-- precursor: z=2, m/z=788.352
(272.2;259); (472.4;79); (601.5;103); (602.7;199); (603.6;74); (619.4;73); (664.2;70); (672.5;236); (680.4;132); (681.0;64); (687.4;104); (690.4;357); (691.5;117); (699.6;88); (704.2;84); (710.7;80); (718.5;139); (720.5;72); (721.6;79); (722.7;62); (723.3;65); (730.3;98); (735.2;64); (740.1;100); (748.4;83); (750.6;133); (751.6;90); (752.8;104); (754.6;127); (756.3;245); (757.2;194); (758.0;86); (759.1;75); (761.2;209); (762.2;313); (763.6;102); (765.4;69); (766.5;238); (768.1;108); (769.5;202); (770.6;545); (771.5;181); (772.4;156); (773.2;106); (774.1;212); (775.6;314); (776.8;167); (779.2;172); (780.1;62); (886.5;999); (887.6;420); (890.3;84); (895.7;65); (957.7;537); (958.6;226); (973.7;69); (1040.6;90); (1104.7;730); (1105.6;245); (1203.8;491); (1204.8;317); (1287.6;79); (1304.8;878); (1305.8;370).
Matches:
- TDGVVM[+15.9949]APADESDPR | secure
Formula: C63H102N18O27S
Calculated monoisotopic mass: 1574.6883 Da
Measured neutral mass: 1574.689 Da
Assignments: y2 272.2, b5 472.4, b6-H2O 601.5, y11²⁺ 602.7, b6 619.4, b7-H2O 672.5, b7 690.4, b7+i 691.5, y6 718.5, b8-H2O 769.5, y8 886.5, y8+i 887.6, y9 957.7, y9+i 958.6, b10 973.7, y10 1104.7, y10+i 1105.6, y11 1203.8, y11+i 1204.8, b13 1304.8, b13+i 1305.8

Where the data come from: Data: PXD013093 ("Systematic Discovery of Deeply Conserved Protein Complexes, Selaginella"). Sample origin: Selaginella moellendorffii. Native extract in Tris/NaCl/NP40 buffer; SEC or triple-column ion exchange (PolyWax, PolyWax, PolyCAT) HPLC fractionation; SP3 or ultrafiltration buffer exchange, reduction/alkylation, trypsin digest, C18 desalting; 75 min data-dependent LC-MS/MS on Orbitrap Fusion/Lumos. Protein cleavage by trypsin. Instrument: Orbitrap Fusion Lumos. Fragments were measured at unit resolution, so match them within 0.5 m/z.